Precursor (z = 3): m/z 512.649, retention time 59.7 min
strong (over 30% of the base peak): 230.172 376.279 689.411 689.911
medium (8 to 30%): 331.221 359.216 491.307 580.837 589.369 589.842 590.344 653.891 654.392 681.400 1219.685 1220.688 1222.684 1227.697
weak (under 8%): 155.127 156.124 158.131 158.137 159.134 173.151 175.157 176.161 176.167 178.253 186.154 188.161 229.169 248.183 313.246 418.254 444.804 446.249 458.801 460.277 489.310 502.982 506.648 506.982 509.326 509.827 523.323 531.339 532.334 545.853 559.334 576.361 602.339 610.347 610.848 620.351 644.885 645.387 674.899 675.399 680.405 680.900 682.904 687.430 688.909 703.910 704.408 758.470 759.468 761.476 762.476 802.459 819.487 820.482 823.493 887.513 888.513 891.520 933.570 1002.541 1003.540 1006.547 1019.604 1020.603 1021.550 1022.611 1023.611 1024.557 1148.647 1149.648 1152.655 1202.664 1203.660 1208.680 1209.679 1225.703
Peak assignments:
376.28  y1+
491.31  y2+
620.35  y3+
489.31  y4++
545.85  y5++
589.37  y6++
359.22  b1+
446.25  b2+
559.33  b3+
458.80  b4++
523.32  b5++
580.84  b6++
602.34  y3-H2O+
331.22  a1+
418.25  a2+
531.34  a3+
506.65  precursor-H2O+++
687.43  internal SLK(tmt)E
230.17  cleaved tag
ID: (tmt)-ESLK(tmt)EDK(tmt)
P(correct): 99%
Formula: C59[13C]12H121N12[15N]3O21; Protein: Multifunctional fusion protein (secD, B8FQU8); Location: 545-551; Species: Desulfitobacterium hafniense; Order not shown by the fragments: none

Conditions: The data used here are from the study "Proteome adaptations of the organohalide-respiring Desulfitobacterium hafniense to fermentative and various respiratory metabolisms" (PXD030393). This one is from Desulfitobacterium hafniense DCB-2. Enzymatic digestion was performed using trypsin. Which instrument and fragmentation? Orbitrap Fusion Lumos and HCD.